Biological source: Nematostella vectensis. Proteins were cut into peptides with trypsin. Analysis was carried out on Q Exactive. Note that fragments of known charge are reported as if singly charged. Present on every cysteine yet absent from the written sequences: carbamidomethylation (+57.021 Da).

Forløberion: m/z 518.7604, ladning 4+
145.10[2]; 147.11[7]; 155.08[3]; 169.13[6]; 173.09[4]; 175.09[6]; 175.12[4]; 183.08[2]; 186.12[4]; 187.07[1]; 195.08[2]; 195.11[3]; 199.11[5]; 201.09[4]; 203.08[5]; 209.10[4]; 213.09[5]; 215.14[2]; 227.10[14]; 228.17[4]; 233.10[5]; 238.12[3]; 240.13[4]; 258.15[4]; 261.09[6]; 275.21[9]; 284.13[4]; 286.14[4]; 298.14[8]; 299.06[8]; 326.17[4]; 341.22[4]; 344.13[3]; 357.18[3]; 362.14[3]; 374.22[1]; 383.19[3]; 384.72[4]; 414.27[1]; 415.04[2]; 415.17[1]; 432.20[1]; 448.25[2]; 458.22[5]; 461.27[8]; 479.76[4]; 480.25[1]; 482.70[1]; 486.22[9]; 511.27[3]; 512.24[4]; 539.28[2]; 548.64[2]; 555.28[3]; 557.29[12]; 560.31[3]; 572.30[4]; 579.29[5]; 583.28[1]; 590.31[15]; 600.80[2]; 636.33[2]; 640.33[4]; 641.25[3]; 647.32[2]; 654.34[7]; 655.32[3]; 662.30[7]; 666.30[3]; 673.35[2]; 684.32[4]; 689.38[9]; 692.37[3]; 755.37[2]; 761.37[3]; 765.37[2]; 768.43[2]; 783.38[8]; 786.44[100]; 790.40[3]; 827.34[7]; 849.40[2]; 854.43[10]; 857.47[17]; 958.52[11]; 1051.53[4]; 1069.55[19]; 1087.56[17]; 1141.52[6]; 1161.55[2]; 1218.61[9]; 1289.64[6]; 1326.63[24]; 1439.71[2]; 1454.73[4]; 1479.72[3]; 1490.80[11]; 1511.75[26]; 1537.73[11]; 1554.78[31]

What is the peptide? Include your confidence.
1) VKEAEPEAMETAPVEGEKK - 99%

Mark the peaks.
internal-TA-CO: 145.10
y1: 147.11
internal-TA-H2O: 155.08
internal-TA: 173.09
internal-AM-CO: 175.09
internal-EA-H2O: 183.08
internal-EG: 187.07
internal-EP-CO: 199.11
internal-EA: 201.09
internal-AM: 203.08
internal-EP: 227.10
b2: 228.17
internal-ME-CO: 233.10
internal-KE-H2O: 240.13
internal-KE: 258.15
internal-ME: 261.09
y2: 275.21
internal-VEG: 286.14
internal-AEP: 298.14
internal-PVE: 326.17
internal-MET: 362.14
b7-H2O 2+: 383.19
y7-H2O 2+: 384.72
internal-KEAE: 458.22
y4: 461.27
y9 2+: 479.76
internal-PVEGE: 512.24
b5-H2O: 539.28
b5: 557.29
y5-H2O: 572.30
y5: 590.31
y11-H2O 2+: 600.80
b6-H2O: 636.33
internal-PVEGEK: 640.33
b6: 654.34
y6: 689.38
b7-H2O: 765.37
y7-H2O: 768.43
b7: 783.38
y7: 786.44
y16-H2O 2+: 849.40
b8: 854.43
y8: 857.47
y9: 958.52
y10-H2O: 1069.55
y10: 1087.56
y11: 1218.61
y12: 1289.64

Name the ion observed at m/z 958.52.
The peak at m/z 958.52 is the ion y9, which here means the last 9 residues (TAPVEGEKK), charge 1+.

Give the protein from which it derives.
Uncharacterized protein (NEMVEDRAFT_v1g233881, A7RFJ9), residues 499 to 517.

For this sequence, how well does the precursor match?
That is an error of -0.9 ppm, since the calculated m/z is 518.7609.